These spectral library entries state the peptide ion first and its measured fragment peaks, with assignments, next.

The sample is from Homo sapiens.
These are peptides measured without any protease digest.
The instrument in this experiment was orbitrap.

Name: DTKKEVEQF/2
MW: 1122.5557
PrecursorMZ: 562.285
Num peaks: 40
84.0454 32 Imm-E-H2O
84.0814 78 Imm-K-NH3
86.0971 20
101.0717 23 Imm-Q
102.0554 24 Imm-E
110.0719 29
120.0813 56 Imm-F
129.0662 14
129.1025 100
132.1023 6
136.0757 11
144.0658 8
157.0975 7
166.0532 20
166.0866 37 y1
183.1138 11
189.0877 23 a2
201.1239 26
217.0823 9 b2
218.8493 9
221.0960 9
229.1191 11
231.1129 9
240.0983 12
243.1349 11
249.0905 9
258.1085 9
276.1357 20 y2-H2O
277.1190 30 y2-NH3
294.1447 8 y2
329.1180 10
423.2379 11
560.3015 20
602.3157 7 b5
673.3843 15
713.3401 12
788.4068 9
830.4167 12
875.4427 28
1105.5260 7
Match confidence: 99%

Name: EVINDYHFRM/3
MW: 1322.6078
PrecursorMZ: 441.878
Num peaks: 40
96.0443 9
102.0553 14 a1
110.0719 22 Imm-H
120.0814 56 Imm-F
129.1021 26
133.0866 9
136.0758 58 Imm-Y
138.0658 6
138.0914 6
156.0770 26
183.1135 100
201.1237 38 a2
211.1079 8 b2-H2O
215.1393 16
218.0833 6
218.1099 22
227.1761 28
229.1186 6 b2
230.0771 18 internal ND
233.1281 17
251.1012 7
261.1241 9
283.1119 41
295.6476 13 y4^2+
315.1572 6
343.1634 7 internal IND
377.1804 5 y5^2+
423.2705 24
453.2291 44 y3
483.2018 6 y7-NH3^2+
491.7150 9 y7^2+
548.2531 8 y8^2+
590.2880 52 y4
655.1913 6
753.3502 29 y5
851.3722 6
868.3840 14 y6
982.4227 15 y7
1227.4731 6
1319.7129 7
Match confidence: 99%

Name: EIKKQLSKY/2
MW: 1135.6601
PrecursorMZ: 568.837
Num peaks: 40
84.0455 4 Imm-E-H2O
84.0816 28 Imm-K-NH3
86.0972 5 Imm-L/I
102.0553 2 a1
110.0716 2
129.1026 100
136.0760 7 Imm-Y
143.1181 3
182.0820 6 y1
197.1290 8
198.1248 2
215.1398 28 a2
216.1345 12
218.3065 7
257.1959 2
310.1769 11 y2
397.2085 8 y3
439.2673 2
447.7747 2 y7^2+
463.3022 2
469.7970 2
481.3146 3 b4-H2O
510.2898 2 y4
560.3328 4
585.3748 9
592.3455 2
609.3669 2 b5-H2O
638.3508 3 y5
713.4695 3
722.4529 4 b6-H2O
740.4731 2 b6
766.4469 10 y6
791.4473 2
809.4850 6 b7-H2O
827.5010 3 b7
894.5325 10 y7
937.5798 14 b8-H2O
955.5965 5 b8
1118.6575 23
1136.6727 15 parent
Match confidence: 99%

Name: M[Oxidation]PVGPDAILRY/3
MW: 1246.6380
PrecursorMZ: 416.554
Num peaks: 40
87.1009 3
91.0579 5
93.0377 4
120.0812 22
129.1027 6
136.0761 12 Imm-Y
154.0501 5
157.1342 6
164.6987 3
191.0922 4
201.1246 3
218.0460 3
218.3728 19
229.0759 3
235.0748 5
245.0965 6 b2
253.1659 13
258.0176 3
270.1923 3 internal LR
278.0247 3
288.2042 27
321.1568 3 y2-NH3
338.1831 7 y2
344.1644 4 b3
344.9774 6
345.9774 19
392.5950 3
401.1851 19 b4
401.2881 3
451.2671 100 y3
549.2693 5 b6-CH4SO
564.3481 19 y4
613.2662 13 b6
620.3026 13 b7-CH4SO
635.3927 11 y5
684.3036 13 b7
833.4077 6
997.0704 4
1222.6007 4
1246.6294 10
Match confidence: 99%

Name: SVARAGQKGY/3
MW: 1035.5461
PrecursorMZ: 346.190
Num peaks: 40
72.0791 18 Imm-V
84.0815 13 Imm-K-NH3
87.0559 10
114.0917 12
129.1027 28
136.0760 11 Imm-Y
141.1026 9
159.1131 100 a2
165.0548 3
182.0817 12 y1
187.0230 4
187.1082 9 b2
193.0975 8
204.0491 36
211.1201 6
228.1468 4 internal AR
233.0701 6
239.1030 13 y2
240.1344 6 b3-H2O
251.0803 8
253.0761 3
356.2048 5 internal ARAG
367.1984 5 y3
373.2310 2
456.2692 7
484.2633 21
501.2905 12
583.3314 4
595.3331 6
612.3590 18
623.3133 2 y6
651.3678 8
669.3812 11
687.3912 8
711.4256 2
804.4503 2
833.4292 3 y8-NH3
850.4538 32 y8
949.5223 2 y9
1036.5491 7 parent
Match confidence: 99%

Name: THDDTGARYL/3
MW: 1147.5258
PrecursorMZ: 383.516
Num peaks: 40
84.0430 12
84.0814 15
85.0292 11
86.0972 37 Imm-L/I
110.0719 19 Imm-H
120.0811 8
127.0392 8
127.0870 36
129.1025 97
136.0761 28 Imm-Y
139.0214 12
175.0715 10
182.0814 8
183.1134 10
187.1084 100
215.1035 15
216.1357 13
228.1704 9
234.0737 30
239.1139 18 b2
243.1222 10
337.1223 13
337.1770 9
343.1989 13
367.0800 10
397.2094 8
410.2399 9
451.2667 23 y3
465.1322 45
469.1400 74
469.1682 17 b4
494.2621 21
501.1527 9
505.1643 17
522.3049 30 y4
539.2249 9
557.2919 19
579.3267 47 y5
591.3154 73
830.3461 15
Match confidence: 99%